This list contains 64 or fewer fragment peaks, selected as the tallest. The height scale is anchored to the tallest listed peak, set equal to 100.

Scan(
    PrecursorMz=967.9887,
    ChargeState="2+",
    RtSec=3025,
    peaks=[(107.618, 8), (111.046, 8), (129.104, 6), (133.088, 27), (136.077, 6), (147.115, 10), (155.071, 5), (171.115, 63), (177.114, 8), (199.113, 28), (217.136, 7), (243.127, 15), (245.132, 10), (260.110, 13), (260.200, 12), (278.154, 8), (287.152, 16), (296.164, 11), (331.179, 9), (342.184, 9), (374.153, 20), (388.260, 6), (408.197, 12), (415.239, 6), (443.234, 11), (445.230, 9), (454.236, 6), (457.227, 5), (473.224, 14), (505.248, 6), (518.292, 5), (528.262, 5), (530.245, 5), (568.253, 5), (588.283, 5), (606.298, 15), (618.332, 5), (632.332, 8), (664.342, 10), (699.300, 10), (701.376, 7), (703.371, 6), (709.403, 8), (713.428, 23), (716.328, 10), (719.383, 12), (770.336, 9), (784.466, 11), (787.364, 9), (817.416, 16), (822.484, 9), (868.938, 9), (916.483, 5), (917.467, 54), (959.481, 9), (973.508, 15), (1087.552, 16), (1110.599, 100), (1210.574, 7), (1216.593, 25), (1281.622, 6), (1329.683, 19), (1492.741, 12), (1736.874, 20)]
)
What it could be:
#1 TPPFYIENGVNANEELK (prob. 99%)
Chemical formula: C87H131N21O29; Calculated mass: 1933.9422 Da; Precursor mass error: +10.7 ppm; Intensity explained: 54%; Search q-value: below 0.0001; Residues whose order the peaks leave open: none
Marked peaks: 129.104: y1-H2O | 136.077: imm. Y | 147.115: y1 | 171.115: a2 | 199.113: b2 | 217.136: int PF-CO | 245.132: int PF | 260.200: y2 | 278.154: b3-H2O | 296.164: b3 | 342.184: int PPF | 408.197: int PFY | 415.239: a4 | 443.234: b4 | 505.248: int PPFY | 518.292: y4 | 588.283: b5-H2O | 606.298: b5 | 618.332: int PPFYI | 632.332: y5 | 701.376: b6-H2O | 703.371: y6 | 719.383: b6 | 817.416: y7 | 868.938: y15^2+ | 916.483: y8 | 917.467: y16^2+ | 959.481: prec-NH3^2+ | 973.508: y9 | 1087.552: y10 | 1216.593: y11 | 1329.683: y12 | 1492.741: y13 | 1736.874: y15

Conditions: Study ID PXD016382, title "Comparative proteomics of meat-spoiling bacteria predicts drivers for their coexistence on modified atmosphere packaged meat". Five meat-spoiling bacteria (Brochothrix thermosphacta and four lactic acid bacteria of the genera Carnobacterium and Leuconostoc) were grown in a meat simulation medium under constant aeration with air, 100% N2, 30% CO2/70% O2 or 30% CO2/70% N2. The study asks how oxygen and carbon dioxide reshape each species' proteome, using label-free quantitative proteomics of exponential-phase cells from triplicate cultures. Conditions of this sample: material: bacterial cells; medium: meat simulation medium; time: exponential growth phase. Proteolysis: trypsin. Spectra were recorded on Q Exactive HF-X using HCD fragmentation.